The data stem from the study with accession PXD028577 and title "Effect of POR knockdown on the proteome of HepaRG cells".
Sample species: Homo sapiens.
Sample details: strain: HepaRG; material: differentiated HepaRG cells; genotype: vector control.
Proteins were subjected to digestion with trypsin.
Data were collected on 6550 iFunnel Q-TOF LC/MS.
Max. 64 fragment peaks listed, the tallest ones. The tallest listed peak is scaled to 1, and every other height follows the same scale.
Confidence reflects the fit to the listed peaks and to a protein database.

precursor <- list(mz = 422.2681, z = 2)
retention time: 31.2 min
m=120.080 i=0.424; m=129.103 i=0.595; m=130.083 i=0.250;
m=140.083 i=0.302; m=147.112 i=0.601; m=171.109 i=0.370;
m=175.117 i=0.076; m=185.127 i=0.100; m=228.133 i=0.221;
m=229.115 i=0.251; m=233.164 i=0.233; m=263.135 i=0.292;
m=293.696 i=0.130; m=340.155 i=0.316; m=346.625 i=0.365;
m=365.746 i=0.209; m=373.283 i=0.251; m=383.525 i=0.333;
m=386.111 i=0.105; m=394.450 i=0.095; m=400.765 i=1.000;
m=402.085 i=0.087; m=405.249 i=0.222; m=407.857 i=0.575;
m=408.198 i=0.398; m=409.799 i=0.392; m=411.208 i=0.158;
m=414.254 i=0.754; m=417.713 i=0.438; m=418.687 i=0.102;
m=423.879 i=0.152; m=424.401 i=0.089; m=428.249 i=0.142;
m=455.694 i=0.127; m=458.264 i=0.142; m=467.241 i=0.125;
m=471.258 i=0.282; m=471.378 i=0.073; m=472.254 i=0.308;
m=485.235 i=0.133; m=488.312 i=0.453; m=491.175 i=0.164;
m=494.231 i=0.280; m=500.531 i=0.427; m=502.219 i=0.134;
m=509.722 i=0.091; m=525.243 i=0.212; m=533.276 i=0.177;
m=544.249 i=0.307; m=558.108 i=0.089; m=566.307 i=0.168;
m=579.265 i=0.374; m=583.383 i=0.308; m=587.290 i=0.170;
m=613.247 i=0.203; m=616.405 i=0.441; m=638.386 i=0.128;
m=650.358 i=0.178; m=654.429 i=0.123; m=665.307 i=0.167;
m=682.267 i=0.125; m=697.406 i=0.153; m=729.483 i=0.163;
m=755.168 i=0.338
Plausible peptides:
- (+43.01)-ALKDLLK | 35%
Observed mass: 842.522 Da
Peak labels:
y1: 147.11
y1-H2O: 129.10
y4: 488.31
y5: 616.41
b4: 471.26
y3: 373.28
b2: 228.13
y6: 729.48